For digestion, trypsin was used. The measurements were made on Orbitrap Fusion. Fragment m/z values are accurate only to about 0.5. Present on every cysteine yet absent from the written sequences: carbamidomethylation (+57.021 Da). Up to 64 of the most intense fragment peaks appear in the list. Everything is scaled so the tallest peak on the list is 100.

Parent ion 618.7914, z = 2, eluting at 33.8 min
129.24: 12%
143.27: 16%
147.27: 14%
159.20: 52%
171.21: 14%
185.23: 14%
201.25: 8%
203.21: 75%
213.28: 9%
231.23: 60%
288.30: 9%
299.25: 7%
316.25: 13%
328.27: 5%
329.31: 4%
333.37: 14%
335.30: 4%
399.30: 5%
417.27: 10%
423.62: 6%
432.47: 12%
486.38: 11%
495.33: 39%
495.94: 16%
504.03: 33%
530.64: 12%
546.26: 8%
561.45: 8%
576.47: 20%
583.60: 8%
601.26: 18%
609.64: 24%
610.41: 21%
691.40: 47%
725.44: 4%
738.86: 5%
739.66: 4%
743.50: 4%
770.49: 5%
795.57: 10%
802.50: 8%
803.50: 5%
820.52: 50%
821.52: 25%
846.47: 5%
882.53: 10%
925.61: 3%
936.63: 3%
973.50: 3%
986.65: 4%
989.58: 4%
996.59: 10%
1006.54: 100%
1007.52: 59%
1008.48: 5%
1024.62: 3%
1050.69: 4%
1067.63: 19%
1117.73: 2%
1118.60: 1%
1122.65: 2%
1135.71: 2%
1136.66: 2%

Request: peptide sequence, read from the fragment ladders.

For the precursor at m/z 618.7914 in charge state 2+, the neutral mass is 1235.568 Da.

For the y series, read from the C-terminus and start from water plus a proton (19.018):
y1 147.27: +128.25 = K/Q
y(n) 333.37: +186.10 = tentatively W, or A + D, or E + G, or S + V, order unknown
y(n) 432.47: +99.10 = V
y(n) 576.47: +144.00 = tentatively G + S, order unknown
y(n) 691.40: +114.93 = D
y(n) 820.52: +129.12 = E
y(n) 1006.54: +186.02 = W
y(n) 1135.71: +129.17 = E
Subtracting the last y ion from MH+: 100.87 = T

b ions, from the N-terminus, starting at a proton (1.007):
b2 231.23: +230.22 = tentatively D + D, or E + T, or M + V, order unknown
b3 417.27: +186.04 = W
b4 546.26: +128.99 = E

From these steps alone: TEWED{144.00}V{186.10}(K/Q).

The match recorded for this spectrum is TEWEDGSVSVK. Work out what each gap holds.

- GS: calculated 144.053, observed 144.00
- SV: calculated 186.100, observed 186.10
Peptide mass: 1235.567 Da (calculated).

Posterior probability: 0.99
What each peak is:
1006.54  y9
203.21  a2
231.23  b2
1007.52  y9 13C
159.20  Imm-W
820.52  y8
691.40  y7
504.03  y9^2+
821.52  y8 13C
576.47  y6
333.37  y3
147.27  y1
316.25  y3-NH3
432.47  y4
129.24  y1-H2O
417.27  b3
213.28  b2-H2O
802.50  y8-H2O
546.26  b4
399.30  b3-H2O
989.58  y9-NH3
973.50  b9-H2O
1135.71  y10
1136.66  y10 13C
1117.73  y10-H2O